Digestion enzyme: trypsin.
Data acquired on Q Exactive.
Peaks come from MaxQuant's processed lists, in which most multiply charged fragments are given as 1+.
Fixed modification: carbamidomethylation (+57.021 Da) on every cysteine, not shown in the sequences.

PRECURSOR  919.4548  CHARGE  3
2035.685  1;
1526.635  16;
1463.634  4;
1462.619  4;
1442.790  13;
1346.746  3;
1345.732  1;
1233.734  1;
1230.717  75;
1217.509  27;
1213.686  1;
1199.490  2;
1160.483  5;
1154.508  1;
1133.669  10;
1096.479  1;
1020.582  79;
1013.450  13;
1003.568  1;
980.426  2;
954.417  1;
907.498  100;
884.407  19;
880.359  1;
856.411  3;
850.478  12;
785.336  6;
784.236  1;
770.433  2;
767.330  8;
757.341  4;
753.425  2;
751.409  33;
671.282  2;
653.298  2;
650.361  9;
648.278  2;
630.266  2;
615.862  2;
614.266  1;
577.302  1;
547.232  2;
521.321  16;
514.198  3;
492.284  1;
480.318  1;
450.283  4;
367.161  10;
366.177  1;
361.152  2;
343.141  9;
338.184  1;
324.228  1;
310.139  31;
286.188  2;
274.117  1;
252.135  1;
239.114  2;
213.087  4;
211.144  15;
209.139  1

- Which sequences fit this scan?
  SSWWTHVEM[+15.9949]GPPDPILGVTEAFKR
Chance of being right: 99%
Not ruled out: none found

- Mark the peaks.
  450.283 (y3) | 521.321 (y4) | 650.361 (y5) | 751.409 (y6) | 850.478 (y7) | 907.498 (y8) | 1020.582 (y9) | 1133.669 (y10) | 1230.717 (y11) | 615.862 (y11++) | 1345.732 (y12) | 1442.790 (y13) | 770.433 (y14++) | 361.152 (b3) | 547.232 (b4) | 648.278 (b5) | 785.336 (b6) | 884.407 (b7) | 1013.450 (b8) | 1160.483 (b9) | 1217.509 (b10) | 1526.635 (b13) | 286.188 (y2-NH3) | 1003.568 (y9-NH3) | 1213.686 (y11-NH3) | 343.141 (b3-H2O) | 630.266 (b5-H2O) | 767.330 (b6-H2O) | 1096.479 (b9-CH4SO) | 1199.490 (b10-H2O) | 757.341 (a6) | 856.411 (a7) | 211.144 (int PI) | 213.087 (int PD) | 239.114 (int TH) | 252.135 (int GPP) | 274.117 (int SW) | 310.139 (int PPD) | 324.228 (int PIL) | 338.184 (int THV) | 366.177 (int HVE) | 367.161 (int GPPD) | 480.318 (int PILGV)

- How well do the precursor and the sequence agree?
  By calculation the m/z is 919.4549, which means an error of -0.1 ppm.

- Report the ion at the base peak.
  The ion y8 accounts for m/z 907.498: the last 8 residues (GVTEAFKR), charge 1+.

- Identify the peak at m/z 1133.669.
  Peak at m/z 1133.669, assigned y10: the last 10 residues (ILGVTEAFKR), charge 1+.